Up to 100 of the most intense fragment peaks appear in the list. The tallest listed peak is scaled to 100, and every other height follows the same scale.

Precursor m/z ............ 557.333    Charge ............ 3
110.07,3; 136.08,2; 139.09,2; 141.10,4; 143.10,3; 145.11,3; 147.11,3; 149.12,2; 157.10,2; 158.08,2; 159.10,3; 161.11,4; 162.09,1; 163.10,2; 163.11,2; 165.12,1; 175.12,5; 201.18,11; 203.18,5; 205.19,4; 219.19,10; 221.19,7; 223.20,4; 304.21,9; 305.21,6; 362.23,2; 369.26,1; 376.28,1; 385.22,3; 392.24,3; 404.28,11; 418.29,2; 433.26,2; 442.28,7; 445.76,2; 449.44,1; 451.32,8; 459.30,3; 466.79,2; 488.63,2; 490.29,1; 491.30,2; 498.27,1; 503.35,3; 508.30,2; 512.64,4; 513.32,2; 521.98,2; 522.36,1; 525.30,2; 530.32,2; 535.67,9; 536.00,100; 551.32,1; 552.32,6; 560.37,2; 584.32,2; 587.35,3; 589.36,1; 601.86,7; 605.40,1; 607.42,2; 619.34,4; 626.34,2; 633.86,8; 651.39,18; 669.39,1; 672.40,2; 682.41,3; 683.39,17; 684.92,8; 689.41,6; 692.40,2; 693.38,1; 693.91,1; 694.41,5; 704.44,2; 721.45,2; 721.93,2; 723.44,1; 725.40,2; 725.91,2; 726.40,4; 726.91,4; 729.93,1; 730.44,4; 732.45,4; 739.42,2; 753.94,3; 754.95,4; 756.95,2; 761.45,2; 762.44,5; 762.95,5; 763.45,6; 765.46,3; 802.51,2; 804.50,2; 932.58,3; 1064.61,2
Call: [+304.2054]-VVGELM[+15.9949]GGRK[+304.2054]
Confidence: very likely
Modified residues: an iTRAQ 8-plex tag on the N-terminus, oxidation on M6 and an iTRAQ 8-plex tag on K10; Matched intensity: 39%; Cleavages seen: 6 of 9; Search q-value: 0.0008; Measured neutral mass: 1668.977 Da; Order not shown by the fragments: L5-G8
Fragment matches:
304.21 y2++
305.21 whole tag
376.28 a1
404.28 b1
451.32 y1
491.30 y6++
503.35 b2
536.00 p-CH4SO+++
551.32 p-H2O+++
552.32 y8-CH4SO++
560.37 b3
584.32 y8++
601.86 y9-CH4SO++
607.42 y2
633.86 y9++
689.41 b4
704.44 y4-NH3

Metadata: Sample: Phaeodactylum tricornutum. Recorded for this sample: material: cells. The proteins were cleaved with trypsin. Instrument | LTQ Orbitrap Velos.